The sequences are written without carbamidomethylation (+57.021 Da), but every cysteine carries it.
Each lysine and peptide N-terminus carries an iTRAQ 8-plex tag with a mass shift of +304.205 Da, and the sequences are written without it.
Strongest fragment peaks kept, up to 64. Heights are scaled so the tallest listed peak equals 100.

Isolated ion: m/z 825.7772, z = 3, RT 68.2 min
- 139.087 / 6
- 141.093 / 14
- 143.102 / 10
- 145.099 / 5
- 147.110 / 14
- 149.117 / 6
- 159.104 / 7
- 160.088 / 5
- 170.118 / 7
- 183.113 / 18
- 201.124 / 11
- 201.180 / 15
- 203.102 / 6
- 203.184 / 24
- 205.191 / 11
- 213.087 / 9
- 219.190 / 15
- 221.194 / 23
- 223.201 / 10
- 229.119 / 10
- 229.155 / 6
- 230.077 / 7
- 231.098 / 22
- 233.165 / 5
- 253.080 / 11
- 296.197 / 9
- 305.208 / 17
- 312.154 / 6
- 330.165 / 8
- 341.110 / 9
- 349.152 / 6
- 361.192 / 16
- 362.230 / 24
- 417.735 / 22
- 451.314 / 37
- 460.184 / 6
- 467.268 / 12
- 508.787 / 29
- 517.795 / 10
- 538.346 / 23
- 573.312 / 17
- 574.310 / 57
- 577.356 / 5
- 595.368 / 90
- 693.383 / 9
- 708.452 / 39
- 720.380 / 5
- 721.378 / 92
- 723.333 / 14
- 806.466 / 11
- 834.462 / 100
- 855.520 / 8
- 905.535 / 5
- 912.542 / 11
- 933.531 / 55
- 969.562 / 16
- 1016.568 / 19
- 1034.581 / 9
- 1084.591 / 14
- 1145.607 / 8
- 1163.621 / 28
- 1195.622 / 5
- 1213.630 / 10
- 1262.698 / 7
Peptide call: GPDFLVTEVEN[Deamidated]GGFLGSK
Confidence: very high
Close rivals: none in contention
Mods: deamidation on N11; Calculated mass: 2474.3154 Da; Precursor error: -2.3 ppm; Bond coverage: 16 of 17; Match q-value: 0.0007; Organism: Sus scrofa; Neutral mass: 2474.310 Da
Peak assignments: 451.314 y1 +K; 538.346 y2 +S; 595.368 y3 +G; 708.452 y4 +L; 855.520 y5 +F; 912.542 y6 +G; 969.562 y7 +G; 1084.591 y8 +N[Deamidated]; 1213.630 y9 +E; 362.230 b1 +G; 574.310 b3 +PD; 721.378 b4 +F; 834.462 b5 +L; 933.531 b6 +V; 1034.581 b7 +T; 1163.621 b8 +E; 1262.698 b9 +V; 577.356 y3-H2O; 1195.622 y9-H2O; 1016.568 b7-H2O; 1145.607 b8-H2O; 693.383 a4; 806.466 a5; 905.535 a6; 183.113 internal VT-H2O; 201.124 internal VT; 203.102 internal TE-CO; 213.087 internal PD; 229.119 internal EV; 230.077 internal N[Deamidated]GG; 231.098 internal TE; 312.154 internal VTE-H2O; 330.165 internal VTE

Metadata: Derived from Sus scrofa domesticus. Conditions of this sample: run type: fraction series; strain: Duroc x Landrace x Large White crossbred; material: longissimus dorsi skeletal muscle; multiplexed diets: control (1.31% lysine), lysine deficiency (0.83% lysine), lysine rescue, pooled reference; fraction: 12. Digestion enzyme: trypsin. Mass spectrometer: Orbitrap Fusion. Fragmentation method: HCD.